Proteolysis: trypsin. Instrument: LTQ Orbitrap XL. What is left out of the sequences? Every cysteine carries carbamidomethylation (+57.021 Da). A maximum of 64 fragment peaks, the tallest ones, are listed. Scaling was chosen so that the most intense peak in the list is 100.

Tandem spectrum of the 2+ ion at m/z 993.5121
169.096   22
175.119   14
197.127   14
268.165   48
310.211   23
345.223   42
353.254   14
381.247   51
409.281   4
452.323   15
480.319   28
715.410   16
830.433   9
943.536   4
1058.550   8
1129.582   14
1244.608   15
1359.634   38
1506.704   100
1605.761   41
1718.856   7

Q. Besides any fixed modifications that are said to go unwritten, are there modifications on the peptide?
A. The answer is no.

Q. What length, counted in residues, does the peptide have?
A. 19 residues long.

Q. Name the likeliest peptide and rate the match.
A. APVLVFDDADIDAAIDGIR (99%)

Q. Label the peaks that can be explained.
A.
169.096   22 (b2)
175.119   14 (y1)
197.127   14 (int(PV))
268.165   48 (b3)
310.211   23 (int(PVL))
345.223   42 (y3)
353.254   14 (a4)
381.247   51 (b4)
409.281   4 (int(PVLV))
452.323   15 (a5)
480.319   28 (b5)
715.410   16 (y7)
830.433   9 (y8)
943.536   4 (?)
1058.550   8 (y10)
1129.582   14 (y11)
1244.608   15 (y12)
1359.634   38 (y13)
1506.704   100 (y14)
1605.761   41 (y15)
1718.856   7 (y16)

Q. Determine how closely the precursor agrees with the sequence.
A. Theoretical m/z = 993.5126, thus error = -0.5 ppm.